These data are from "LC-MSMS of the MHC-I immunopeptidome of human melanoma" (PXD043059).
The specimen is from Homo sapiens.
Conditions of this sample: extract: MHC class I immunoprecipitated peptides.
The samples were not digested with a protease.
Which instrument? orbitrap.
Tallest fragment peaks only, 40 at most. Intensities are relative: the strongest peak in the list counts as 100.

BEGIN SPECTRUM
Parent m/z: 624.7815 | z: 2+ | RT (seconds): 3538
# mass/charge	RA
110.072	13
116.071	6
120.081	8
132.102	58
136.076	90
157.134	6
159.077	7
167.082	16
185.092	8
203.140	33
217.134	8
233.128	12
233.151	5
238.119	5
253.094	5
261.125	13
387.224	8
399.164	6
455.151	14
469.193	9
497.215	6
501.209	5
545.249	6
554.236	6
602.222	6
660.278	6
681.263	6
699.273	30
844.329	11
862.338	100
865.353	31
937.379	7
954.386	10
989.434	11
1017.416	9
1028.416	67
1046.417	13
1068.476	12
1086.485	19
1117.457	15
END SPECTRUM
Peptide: YPFHDSDPSAL, probability 99%
Modifications: none
Explained intensity: 76%
Bonds covered: 6 of 10
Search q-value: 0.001
Precursor neutral mass: 1247.548 Da
Order not fixed by the main ion series: Y1-P2, F3-H4, S6-D7, P8-S9
Matched peaks: [(110.07, "imm H"), (120.08, "imm F"), (132.10, "y(1)"), (136.08, "imm Y"), (159.08, "int SA"), (167.08, "int PS-H2O"), (185.09, "int PS"), (203.14, "y(2)"), (233.13, "a(2)"), (253.09, "int HD"), (261.13, "b(2)"), (387.22, "y(4)"), (455.15, "int HDSD"), (497.22, "int PFHD"), (545.25, "b(4)"), (660.28, "b(5)"), (699.27, "int PFHDSD"), (844.33, "b(7)-H2O"), (862.34, "b(7)"), (1028.42, "b(9)-H2O"), (1046.42, "b(9)"), (1117.46, "b(10)")]